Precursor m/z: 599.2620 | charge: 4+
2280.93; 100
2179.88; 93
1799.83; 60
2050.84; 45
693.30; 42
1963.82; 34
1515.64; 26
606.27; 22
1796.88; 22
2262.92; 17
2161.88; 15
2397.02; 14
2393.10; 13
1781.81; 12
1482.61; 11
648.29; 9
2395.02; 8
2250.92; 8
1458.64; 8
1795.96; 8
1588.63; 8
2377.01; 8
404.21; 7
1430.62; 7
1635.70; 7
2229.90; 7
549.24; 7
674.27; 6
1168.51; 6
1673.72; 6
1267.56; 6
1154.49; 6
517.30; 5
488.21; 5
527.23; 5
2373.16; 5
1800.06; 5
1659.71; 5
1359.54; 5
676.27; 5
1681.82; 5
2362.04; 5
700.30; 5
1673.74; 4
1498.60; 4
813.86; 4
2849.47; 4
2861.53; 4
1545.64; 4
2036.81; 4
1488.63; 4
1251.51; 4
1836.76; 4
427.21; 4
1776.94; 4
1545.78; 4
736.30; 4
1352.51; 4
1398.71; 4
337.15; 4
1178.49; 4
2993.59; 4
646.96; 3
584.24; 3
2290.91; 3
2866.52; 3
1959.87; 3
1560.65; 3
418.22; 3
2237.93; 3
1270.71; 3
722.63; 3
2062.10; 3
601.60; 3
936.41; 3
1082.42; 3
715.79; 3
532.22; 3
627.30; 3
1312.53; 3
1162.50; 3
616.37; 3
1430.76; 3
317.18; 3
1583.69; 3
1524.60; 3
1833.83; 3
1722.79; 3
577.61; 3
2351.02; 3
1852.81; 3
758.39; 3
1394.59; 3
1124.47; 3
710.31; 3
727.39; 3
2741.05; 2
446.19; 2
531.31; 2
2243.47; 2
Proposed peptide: unknown

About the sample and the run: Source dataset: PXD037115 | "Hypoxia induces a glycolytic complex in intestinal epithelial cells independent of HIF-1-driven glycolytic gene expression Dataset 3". The specimen is from Homo sapiens. Experimental condition: strain: Caco-2; material: cells. Digestion: trypsin. For these measurements the instrument was Q Exactive. Note that fragments of known charge are reported as if singly charged.